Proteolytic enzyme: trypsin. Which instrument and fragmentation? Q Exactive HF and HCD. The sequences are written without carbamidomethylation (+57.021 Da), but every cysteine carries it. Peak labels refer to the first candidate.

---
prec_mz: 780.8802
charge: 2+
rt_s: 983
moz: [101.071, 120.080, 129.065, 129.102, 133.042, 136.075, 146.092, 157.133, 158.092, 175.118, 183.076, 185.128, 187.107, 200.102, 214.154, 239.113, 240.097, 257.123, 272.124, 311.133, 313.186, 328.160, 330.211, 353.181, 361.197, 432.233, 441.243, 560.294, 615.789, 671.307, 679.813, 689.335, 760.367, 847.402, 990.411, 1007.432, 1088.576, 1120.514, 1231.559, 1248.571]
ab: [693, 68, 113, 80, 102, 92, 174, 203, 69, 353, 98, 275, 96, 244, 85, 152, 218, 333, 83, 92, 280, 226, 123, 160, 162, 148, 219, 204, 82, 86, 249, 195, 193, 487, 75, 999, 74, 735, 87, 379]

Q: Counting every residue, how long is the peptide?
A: Its length is 13 residues.

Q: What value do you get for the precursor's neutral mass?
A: With 1.00728 as the proton mass, (m/z − 1.00728) × 2 = 1559.746 Da.

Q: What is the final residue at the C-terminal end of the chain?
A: Arginine, written R.

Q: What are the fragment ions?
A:
y1+ +R: 175.118
y2+ +W: 361.197
y3+ +A: 432.233
y4+ +Q: 560.294
y5+ +E: 689.335
y6+ +A: 760.367
y7+ +S: 847.402
y8+ +C: 1007.432
y9+ +L: 1120.514
y10+ +Q: 1248.571
b2+ +IA: 185.128
b3+ +Q: 313.186
b4+ +Q: 441.243
y1-NH3+: 158.092
y8-NH3+: 990.411
y10-H2O++: 615.789
y11-H2O++: 679.813
a2+: 157.133
AQ internal: 200.102
QQ internal: 257.123
AQQ internal: 328.160
imm. Q: 101.071
imm. C(cam): 133.042

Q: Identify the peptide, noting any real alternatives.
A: IAQQLCSAEQAWR
Estimated confidence: very strong, 99%

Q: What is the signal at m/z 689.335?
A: Ion: y5+. m/z: 689.335. Corresponds to the last 5 residues (EQAWR), charge 1+.

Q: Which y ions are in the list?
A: y1, y2, y3, y4, y5, y6, y7, y8, y9 and y10.